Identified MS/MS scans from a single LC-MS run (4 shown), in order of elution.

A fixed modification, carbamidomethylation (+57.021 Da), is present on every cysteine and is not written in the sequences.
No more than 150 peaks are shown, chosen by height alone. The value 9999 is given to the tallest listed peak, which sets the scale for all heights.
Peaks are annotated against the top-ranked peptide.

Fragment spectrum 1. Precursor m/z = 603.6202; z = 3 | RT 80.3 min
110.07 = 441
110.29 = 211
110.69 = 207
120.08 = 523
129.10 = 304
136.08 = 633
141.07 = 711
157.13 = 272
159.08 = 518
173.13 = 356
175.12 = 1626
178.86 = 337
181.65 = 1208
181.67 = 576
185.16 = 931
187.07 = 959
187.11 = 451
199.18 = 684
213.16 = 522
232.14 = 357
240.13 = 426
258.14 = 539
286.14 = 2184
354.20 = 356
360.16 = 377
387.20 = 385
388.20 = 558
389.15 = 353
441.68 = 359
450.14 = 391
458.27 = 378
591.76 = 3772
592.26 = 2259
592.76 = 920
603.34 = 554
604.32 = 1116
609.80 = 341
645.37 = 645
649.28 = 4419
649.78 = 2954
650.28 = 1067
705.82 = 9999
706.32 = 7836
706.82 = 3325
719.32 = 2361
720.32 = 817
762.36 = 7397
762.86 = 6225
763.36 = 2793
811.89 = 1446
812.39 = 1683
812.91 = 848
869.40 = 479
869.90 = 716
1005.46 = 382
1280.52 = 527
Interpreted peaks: 175.12 = y1 +R; 719.32 = y6; 360.16 = y6^2+; 591.76 = y9^2+ +CFR; 649.28 = y10^2+ +D; 705.82 = y11^2+ +L; 762.36 = y12^2+ +L; 811.89 = y13^2+ +V; 869.40 = y14^2+ +D; 187.07 = b2 +AD; 286.14 = b3 +V; 1005.46 = y8-17; 1280.52 = y10-17; 159.08 = a2; 258.14 = a3; 185.16 = VL-28 internal; 213.16 = VL internal; 389.15 = LDC internal; 120.08 = imm. F; 592.26 = y9^2+ 13C; 592.76 = y9^2+ 13C2; 649.78 = y10^2+ 13C; 650.28 = y10^2+ 13C2; 706.32 = y11^2+ 13C; 706.82 = y11^2+ 13C2; 720.32 = y6 13C; 762.86 = y12^2+ 13C; 763.36 = y12^2+ 13C2; 812.39 = y13^2+ 13C; 869.90 = y14^2+ 13C
Interpretation: ADVLLDCFRPGTCER
ID confidence: very high, 99%
Mass error: +2.3 ppm; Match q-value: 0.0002; Organism: Mycobacterium tuberculosis; Neutral mass: 1807.839 Da

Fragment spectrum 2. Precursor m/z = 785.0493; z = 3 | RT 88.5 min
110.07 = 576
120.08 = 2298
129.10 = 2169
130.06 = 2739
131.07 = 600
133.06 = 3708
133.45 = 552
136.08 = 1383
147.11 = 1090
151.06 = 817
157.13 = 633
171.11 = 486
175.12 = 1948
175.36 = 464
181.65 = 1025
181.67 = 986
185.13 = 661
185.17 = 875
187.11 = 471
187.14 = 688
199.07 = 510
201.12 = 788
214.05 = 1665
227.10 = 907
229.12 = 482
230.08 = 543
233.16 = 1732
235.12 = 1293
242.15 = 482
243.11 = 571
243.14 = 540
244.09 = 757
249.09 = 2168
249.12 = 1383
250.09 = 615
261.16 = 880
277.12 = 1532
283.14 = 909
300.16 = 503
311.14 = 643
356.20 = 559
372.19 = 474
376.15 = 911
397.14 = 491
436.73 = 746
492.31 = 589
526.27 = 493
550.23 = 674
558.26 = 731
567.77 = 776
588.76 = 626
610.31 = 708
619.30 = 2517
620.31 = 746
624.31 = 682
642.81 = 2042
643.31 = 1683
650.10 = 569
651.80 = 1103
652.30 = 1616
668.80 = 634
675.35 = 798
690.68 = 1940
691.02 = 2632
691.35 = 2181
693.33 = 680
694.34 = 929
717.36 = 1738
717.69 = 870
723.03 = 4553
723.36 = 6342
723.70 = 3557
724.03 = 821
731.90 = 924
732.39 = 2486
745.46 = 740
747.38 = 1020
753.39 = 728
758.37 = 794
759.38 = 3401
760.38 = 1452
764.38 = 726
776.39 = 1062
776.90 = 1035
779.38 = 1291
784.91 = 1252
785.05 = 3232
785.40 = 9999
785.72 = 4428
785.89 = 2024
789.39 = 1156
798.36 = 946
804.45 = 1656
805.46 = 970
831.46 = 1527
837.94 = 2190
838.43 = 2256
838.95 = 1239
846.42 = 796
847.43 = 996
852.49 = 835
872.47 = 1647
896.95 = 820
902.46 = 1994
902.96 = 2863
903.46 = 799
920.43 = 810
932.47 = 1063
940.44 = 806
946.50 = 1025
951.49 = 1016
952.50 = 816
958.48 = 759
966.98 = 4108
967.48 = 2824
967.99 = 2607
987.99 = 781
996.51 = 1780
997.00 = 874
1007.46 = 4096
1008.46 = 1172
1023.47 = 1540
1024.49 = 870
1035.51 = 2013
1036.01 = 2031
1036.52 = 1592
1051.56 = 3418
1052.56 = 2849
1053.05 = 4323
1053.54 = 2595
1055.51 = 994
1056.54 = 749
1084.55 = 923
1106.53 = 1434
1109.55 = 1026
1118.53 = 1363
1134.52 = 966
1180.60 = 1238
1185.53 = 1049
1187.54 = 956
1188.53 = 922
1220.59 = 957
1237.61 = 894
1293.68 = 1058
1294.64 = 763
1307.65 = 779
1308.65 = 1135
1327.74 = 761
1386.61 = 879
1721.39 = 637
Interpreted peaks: 175.12 = y1 +R; 789.39 = y7; 920.43 = y8 +M; 1007.46 = y9 +S; 1106.53 = y10 +V; 610.31 = y11^2+ +L; 759.38 = b7; 872.47 = b8 +I; 436.73 = b8^2+; 1134.52 = b10 +M(ox)D; 567.77 = b10^2+; 624.31 = b11^2+ +L; 717.36 = b13^2+ +VS; 779.38 = p-17^3+; 785.05 = p^3+; 120.08 = imm. F; 760.38 = b7 13C; 1008.46 = y9 13C
Interpretation: FRDGSPVIM(ox)DLVSMDNADAKR
ID confidence: high, 90%
Mass error: +2.5 ppm; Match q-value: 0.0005; Organism: Mycobacterium tuberculosis; Neutral mass: 2352.126 Da

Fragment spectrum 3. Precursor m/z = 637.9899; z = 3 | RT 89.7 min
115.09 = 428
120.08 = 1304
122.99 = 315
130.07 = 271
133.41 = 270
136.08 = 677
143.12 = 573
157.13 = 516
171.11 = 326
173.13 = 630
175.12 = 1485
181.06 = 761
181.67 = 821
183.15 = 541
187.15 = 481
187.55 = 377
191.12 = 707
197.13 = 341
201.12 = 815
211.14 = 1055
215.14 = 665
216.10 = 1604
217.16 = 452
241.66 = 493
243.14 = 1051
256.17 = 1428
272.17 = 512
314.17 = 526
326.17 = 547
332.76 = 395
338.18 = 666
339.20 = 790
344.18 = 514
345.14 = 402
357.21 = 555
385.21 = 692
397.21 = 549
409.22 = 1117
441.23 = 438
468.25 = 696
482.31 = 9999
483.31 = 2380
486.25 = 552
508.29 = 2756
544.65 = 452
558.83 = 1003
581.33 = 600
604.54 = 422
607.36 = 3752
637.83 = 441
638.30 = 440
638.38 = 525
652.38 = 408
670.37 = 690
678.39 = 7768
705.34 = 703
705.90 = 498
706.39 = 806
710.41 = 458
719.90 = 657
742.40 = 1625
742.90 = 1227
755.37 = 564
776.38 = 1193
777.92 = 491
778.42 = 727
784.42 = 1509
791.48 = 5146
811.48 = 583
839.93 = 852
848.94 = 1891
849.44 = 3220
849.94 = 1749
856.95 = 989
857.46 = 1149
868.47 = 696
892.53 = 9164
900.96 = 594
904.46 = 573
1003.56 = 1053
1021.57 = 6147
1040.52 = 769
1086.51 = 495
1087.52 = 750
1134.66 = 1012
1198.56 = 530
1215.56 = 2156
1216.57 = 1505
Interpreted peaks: 175.12 = y1 +R; 272.17 = y2 +P; 482.31 = y4 +PI; 241.66 = y4^2+; 710.41 = y6 +LD; 811.48 = y7 +T; 719.90 = y12^2+; 784.42 = y13^2+ +E; 848.94 = y14^2+ +E; 216.10 = b2 +SQ; 345.14 = b3 +E; 839.93 = y14-18^2+; 904.46 = y15-17^2+; 326.17 = LDP internal; 483.31 = y4 13C; 849.44 = y14^2+ 13C; 849.94 = y14^2+ 13C2
Interpretation: SQEEVDRWATLDPIPR
ID confidence: very high, 99%
Mass error: -0.4 ppm; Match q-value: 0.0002; Organism: Mycobacterium tuberculosis; Neutral mass: 1910.948 Da
Likely also present: AALETLAVVAYR, charge 2, m/z 638.87; its peaks: 256.17 = b3; 338.18 = y2; 385.21 = b4; 409.22 = y3; 486.25 = b5; 508.29 = y4; 607.36 = y5; 670.37 = b7; 678.39 = y6; 791.48 = y7; 892.53 = y8; 1021.57 = y9; 1134.66 = y10

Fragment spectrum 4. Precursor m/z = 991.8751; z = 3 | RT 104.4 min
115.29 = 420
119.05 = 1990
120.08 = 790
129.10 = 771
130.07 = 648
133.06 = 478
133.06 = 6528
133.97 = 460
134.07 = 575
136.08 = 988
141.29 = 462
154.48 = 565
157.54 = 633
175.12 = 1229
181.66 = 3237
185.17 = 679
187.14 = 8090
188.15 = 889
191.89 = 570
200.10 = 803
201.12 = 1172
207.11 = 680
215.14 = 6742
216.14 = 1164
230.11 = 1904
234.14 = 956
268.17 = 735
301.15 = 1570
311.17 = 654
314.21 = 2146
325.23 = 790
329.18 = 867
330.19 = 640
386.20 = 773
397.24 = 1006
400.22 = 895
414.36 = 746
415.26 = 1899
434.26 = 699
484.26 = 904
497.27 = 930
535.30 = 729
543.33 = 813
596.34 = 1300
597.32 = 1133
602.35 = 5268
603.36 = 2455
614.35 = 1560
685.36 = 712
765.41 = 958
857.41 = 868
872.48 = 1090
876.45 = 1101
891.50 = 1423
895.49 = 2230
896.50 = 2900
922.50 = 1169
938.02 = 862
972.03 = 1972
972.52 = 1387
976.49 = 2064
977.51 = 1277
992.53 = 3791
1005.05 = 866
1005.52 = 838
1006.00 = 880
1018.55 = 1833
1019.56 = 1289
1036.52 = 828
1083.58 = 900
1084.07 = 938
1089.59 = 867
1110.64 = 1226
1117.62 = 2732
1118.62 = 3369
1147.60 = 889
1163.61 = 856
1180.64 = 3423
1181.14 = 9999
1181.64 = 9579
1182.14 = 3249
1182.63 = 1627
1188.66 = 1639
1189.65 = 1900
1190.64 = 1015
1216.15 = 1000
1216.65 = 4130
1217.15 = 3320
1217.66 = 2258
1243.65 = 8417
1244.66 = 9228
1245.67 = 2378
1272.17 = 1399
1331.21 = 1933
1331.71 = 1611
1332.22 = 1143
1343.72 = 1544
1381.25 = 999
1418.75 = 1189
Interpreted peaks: 234.14 = y2 +SK; 434.26 = y4 +SL; 602.35 = y6 +PA; 976.49 = y10; 1089.59 = y11 +L; 1243.65 = y13 +PG; 1180.64 = y24^2+; 1216.15 = y25^2+ +A; 215.14 = b2 +TL; 314.21 = b3 +V; 415.26 = b4 +T; 614.35 = b6 +QA; 129.10 = y1-18; 397.24 = b4-18; 596.34 = b6-18; 597.32 = b6-17; 187.14 = a2; 268.17 = APV internal; 301.15 = TQA internal; 311.17 = VTQ-18 internal; 329.18 = VTQ internal; 400.22 = VTQA internal; 484.26 = PVGVM internal; 188.15 = a2 13C; 216.14 = b2 13C; 603.36 = y6 13C; 1244.66 = y13 13C
Interpretation: TLVTQAPVGVMVGHLQVPGLTGSEPASLSK
ID confidence: high, 90%
Mass error: +1.0 ppm; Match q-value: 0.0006; Organism: Mycobacterium tuberculosis; Neutral mass: 2972.603 Da

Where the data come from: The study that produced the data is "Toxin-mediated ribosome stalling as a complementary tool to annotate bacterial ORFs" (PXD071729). The biological material was derived from Mycobacterium tuberculosis H37Rv. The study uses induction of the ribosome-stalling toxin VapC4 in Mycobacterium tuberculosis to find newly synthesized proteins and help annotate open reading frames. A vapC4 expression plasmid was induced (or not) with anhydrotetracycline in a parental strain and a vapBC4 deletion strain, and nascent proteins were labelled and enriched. The protease here was trypsin. Spectra from Orbitrap Eclipse.